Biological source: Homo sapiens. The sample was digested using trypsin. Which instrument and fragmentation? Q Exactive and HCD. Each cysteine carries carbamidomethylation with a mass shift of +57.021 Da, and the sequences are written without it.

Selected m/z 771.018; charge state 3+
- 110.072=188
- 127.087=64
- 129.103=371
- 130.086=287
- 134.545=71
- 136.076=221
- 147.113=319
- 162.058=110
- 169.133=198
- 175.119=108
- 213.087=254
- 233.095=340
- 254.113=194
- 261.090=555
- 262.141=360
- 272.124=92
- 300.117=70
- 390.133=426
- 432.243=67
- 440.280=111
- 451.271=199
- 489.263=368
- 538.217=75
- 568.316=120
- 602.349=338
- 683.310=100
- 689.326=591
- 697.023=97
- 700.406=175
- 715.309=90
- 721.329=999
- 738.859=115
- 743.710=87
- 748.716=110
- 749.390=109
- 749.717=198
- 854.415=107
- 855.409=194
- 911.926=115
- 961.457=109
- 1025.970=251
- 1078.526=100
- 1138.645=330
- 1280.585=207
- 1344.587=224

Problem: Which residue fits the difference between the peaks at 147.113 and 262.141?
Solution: The gap equals 115.028 and corresponds to aspartate (D), which has a residue mass of 115.027.

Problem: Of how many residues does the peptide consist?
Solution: Its length is 20 residues.

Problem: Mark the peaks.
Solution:
m/z 147.113: y1 +K
m/z 262.141: y2 +D
m/z 432.243: y4 +GL
m/z 489.263: y5 +G
m/z 602.349: y6 +I
m/z 854.415: y15^2
m/z 911.926: y16^2 +D
m/z 961.457: y17^2 +V
m/z 1025.970: y18^2 +E
m/z 261.090: b2 +[Acetyl]-AM[Oxidation]
m/z 390.133: b3 +E
m/z 1344.587: b11
m/z 129.103: y1-18
m/z 130.086: y1-17
m/z 1078.526: y10-17
m/z 233.095: a2
m/z 136.076: Imm-Y

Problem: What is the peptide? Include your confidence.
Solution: [Acetyl]-AM[Oxidation]EVDERPTEQYSDIGGLDK, very likely

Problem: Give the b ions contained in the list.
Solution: b2, b3 and b11.